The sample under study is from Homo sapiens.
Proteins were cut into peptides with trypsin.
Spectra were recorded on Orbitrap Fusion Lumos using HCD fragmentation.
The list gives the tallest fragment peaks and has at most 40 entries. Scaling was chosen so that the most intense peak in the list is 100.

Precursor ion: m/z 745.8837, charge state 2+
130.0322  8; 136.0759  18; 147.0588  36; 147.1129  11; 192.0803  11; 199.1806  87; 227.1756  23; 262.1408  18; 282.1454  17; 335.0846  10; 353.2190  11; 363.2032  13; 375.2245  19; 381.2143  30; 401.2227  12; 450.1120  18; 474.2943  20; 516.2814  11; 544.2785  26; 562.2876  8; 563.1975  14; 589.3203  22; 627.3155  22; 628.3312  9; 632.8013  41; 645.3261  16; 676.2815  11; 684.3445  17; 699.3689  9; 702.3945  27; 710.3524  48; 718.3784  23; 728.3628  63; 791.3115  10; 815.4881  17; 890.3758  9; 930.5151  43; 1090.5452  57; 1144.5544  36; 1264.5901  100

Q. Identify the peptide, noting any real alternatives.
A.
#1 LIC(pam)C(cam)DILDVLDK [highly likely, 90%]

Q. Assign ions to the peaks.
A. y1 at 147.11, a2 at 199.18, b2 at 227.18, y2 at 262.14, C(pam)C(cam) internal at 335.08, y3 at 375.22, b3 at 401.22, C(pam)C(cam)D internal at 450.11, y4 at 474.29, IC(pam)C(cam)D internal at 563.20, y5 at 589.32, y10 2+ at 632.80, b5 at 676.28, y7 at 815.49, y8 at 930.52, y9 at 1090.55, y10 at 1264.59

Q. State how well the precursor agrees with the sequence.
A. Computed m/z 745.8833, giving +0.5 ppm error.

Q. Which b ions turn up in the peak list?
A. b2, b3 and b5.